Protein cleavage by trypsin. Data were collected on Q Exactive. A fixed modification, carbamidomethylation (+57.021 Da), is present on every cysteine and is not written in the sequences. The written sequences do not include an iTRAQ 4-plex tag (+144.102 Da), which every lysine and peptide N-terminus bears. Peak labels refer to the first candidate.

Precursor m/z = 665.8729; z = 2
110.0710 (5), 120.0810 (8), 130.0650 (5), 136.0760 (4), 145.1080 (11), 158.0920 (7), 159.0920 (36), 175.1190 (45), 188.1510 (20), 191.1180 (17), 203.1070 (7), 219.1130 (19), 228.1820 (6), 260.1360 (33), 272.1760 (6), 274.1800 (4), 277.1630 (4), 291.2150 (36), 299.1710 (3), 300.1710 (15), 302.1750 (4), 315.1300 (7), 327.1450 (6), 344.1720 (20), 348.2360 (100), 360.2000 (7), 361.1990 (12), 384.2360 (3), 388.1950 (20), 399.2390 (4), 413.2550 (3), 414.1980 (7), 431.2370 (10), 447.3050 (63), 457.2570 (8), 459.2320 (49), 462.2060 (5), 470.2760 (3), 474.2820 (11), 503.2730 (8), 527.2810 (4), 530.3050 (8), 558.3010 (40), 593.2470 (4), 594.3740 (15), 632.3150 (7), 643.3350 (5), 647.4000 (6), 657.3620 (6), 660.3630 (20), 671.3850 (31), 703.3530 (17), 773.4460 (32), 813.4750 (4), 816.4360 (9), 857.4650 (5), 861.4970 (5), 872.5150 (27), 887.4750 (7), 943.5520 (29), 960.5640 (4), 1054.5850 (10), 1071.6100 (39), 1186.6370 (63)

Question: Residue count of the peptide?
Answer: Peptide length = 9 residues.

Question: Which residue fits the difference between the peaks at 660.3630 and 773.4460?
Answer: The difference is 113.0830, which corresponds to leucine or isoleucine (L/I), residue mass 113.0841.

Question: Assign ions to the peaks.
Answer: 175.1190 y1 +R | 361.1990 y2 +W | 474.2820 y3 +L | 660.3630 y4 +W | 773.4460 y5 +L | 872.5150 y6 +V | 943.5520 y7 +A | 1071.6100 y8 +Q | 260.1360 b1 +D | 388.1950 b2 +Q | 459.2320 b3 +A | 558.3010 b4 +V | 671.3850 b5 +L | 857.4650 b6 +W | 158.0920 y1-NH3 | 344.1720 y2-NH3 | 457.2570 y3-NH3 | 643.3350 y4-NH3 | 1054.5850 y8-NH3 | 360.2000 a2 | 431.2370 a3 | 530.3050 a4 | 657.3620 precursor-NH3++ | 272.1760 int LW-CO | 299.1710 int QAV | 300.1710 int LW | 399.2390 int VLW | 413.2550 int LWL | 470.2760 int AVLW | 159.0920 imm(W) | 145.1080 cleaved tag

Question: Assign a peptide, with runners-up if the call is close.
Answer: DQAVLWLWR
Est. probability: 99%

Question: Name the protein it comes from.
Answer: Sulfhydryl oxidase 2 (Qsox2, Q3TMX7), residues 492 to 500.

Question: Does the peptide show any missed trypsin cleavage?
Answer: None present.